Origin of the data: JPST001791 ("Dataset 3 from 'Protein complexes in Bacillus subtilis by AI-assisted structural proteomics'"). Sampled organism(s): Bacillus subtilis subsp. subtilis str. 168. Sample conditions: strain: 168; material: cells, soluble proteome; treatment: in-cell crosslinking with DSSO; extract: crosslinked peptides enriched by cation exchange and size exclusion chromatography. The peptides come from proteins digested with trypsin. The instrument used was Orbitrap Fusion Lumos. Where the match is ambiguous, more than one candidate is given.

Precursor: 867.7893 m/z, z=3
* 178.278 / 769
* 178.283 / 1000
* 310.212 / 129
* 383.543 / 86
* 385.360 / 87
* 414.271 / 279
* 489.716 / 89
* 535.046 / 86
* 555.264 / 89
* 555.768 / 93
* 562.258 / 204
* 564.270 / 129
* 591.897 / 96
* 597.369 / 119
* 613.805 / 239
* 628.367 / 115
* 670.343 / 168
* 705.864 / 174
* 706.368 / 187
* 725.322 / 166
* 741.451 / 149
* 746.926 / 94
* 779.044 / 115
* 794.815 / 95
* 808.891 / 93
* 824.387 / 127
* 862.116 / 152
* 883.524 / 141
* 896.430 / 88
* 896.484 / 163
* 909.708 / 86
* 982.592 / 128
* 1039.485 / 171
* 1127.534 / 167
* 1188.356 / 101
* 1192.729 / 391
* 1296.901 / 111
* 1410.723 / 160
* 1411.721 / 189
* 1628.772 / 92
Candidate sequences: {"ETAPLVIEAGANLLVAGSAVYGQSDR": "60%", "none of these": "40%"}
Peak labels: y5 = 562.258 | y6 = 725.322 | y7 = 824.387 | y10 = 1039.485 | y11^2 = 555.768 | parent-NH3^3 = 862.116